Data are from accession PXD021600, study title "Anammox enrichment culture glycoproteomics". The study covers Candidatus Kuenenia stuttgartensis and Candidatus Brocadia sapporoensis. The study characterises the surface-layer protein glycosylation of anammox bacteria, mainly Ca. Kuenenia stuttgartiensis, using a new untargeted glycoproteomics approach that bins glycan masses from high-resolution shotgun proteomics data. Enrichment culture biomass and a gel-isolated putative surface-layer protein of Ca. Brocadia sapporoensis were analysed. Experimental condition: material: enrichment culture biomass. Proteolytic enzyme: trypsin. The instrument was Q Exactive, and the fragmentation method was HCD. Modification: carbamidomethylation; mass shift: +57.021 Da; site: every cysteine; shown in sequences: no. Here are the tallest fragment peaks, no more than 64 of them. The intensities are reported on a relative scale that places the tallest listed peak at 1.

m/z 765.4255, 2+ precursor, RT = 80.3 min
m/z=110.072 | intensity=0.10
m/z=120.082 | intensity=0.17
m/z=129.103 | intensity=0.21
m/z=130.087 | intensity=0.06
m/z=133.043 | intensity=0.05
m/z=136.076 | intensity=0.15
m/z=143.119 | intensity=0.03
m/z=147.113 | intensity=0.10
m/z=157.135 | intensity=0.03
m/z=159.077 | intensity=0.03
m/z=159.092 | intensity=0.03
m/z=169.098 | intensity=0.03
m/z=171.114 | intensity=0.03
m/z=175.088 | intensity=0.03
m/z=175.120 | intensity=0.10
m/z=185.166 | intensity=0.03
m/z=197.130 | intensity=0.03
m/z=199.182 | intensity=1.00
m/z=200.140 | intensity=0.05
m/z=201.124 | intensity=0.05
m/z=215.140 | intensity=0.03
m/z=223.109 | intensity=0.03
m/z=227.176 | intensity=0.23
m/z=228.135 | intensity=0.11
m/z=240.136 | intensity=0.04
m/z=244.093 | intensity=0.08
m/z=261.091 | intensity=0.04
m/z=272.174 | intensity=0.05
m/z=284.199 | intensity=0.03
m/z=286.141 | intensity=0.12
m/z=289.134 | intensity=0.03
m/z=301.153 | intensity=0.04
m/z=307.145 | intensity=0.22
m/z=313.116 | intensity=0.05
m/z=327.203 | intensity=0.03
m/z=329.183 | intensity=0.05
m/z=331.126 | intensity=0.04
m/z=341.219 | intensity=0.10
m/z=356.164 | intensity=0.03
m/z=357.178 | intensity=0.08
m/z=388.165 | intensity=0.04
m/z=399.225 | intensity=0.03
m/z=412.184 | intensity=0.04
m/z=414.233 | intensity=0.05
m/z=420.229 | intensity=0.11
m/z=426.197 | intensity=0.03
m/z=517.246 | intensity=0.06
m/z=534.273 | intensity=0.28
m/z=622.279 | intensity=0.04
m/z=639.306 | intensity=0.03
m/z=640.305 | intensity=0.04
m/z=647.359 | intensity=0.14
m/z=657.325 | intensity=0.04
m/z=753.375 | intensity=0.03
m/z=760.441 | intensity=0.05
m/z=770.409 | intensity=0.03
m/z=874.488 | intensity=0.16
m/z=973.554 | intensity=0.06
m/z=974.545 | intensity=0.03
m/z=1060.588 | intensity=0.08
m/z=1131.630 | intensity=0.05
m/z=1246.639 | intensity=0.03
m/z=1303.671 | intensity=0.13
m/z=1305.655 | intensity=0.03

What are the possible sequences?
IIGDASVNLINLCK
Reliability: near certain, 99%
Not ruled out: none in contention

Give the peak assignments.
199.18 a2 | 534.27 y4 | 227.18 b2 | 307.15 y2 | 129.10 y1-H2O | 874.49 y7 | 647.36 y5 | 1303.67 y12 | 286.14 internal IGD | 228.14 internal NL | 420.23 y3 | 147.11 y1 | 341.22 internal NLI | 1060.59 y9 | 357.18 internal IGDA | 244.09 internal GDA | 517.25 y4-NH3 | 973.55 y8 | 130.09 y1-NH3 | 760.44 y6 | 200.14 internal NL-CO | 1131.63 y10 | 133.04 imm C(cam) | 301.15 internal SVN | 331.13 internal GDAS | 388.17 internal NLC | 159.08 internal AS | 143.12 internal IG-CO | 171.11 internal IG | 327.20 internal VNL | 770.41 b8 | 284.20 b3 | 289.13 y2-H2O | 753.38 b8-NH3 | 399.23 b4